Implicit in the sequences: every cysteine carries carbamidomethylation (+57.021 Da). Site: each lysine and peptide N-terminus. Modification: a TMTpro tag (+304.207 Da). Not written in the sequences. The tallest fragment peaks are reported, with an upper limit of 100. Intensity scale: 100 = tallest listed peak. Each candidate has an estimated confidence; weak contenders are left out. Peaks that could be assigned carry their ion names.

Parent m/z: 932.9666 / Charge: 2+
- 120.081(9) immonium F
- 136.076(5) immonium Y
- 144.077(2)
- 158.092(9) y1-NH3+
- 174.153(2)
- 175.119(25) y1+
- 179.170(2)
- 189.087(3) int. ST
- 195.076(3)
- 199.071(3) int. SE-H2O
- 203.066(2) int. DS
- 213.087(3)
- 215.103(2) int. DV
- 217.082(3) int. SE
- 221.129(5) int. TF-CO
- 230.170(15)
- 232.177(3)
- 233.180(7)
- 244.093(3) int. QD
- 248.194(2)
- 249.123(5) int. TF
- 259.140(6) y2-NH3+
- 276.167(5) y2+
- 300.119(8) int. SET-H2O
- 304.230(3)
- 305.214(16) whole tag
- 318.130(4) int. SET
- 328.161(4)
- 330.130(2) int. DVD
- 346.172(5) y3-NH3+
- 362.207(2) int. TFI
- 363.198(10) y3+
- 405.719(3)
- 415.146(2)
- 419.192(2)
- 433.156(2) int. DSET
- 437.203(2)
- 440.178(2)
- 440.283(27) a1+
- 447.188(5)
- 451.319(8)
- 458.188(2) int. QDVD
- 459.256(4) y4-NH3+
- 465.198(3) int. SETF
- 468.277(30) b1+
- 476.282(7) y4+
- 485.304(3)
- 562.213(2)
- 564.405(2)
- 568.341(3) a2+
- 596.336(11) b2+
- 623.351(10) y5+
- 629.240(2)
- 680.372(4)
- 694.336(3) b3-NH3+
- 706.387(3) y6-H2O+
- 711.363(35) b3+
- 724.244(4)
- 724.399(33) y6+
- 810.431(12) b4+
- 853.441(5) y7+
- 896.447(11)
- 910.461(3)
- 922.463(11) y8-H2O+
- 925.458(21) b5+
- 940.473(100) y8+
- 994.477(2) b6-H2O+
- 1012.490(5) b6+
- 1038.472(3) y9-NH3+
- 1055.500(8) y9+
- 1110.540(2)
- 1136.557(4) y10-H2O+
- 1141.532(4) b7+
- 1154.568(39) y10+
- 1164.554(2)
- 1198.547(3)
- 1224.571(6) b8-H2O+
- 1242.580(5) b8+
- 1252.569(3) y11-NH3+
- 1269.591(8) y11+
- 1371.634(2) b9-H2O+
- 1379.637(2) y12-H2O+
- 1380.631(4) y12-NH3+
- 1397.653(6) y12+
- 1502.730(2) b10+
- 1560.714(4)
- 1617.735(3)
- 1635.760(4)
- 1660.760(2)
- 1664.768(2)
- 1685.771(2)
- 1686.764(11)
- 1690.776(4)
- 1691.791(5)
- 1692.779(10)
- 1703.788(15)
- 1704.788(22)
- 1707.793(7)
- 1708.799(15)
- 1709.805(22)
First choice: YQDVDSETFISTR [0.99]
Mods: only the fixed ones | Chemical formula: C75[13C]7H126N18[15N]2O29 | Bonds covered: 12 of 12 | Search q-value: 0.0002 | Measured neutral mass: 1863.919 Da | Order not shown by the fragments: none

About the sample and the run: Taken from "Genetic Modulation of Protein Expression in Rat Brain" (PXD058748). The sample originates from Rattus norvegicus. Recorded for this sample: material: whole brain. Proteins were proteolysed with trypsin. Note that the data were acquired on Orbitrap Fusion with HCD fragmentation.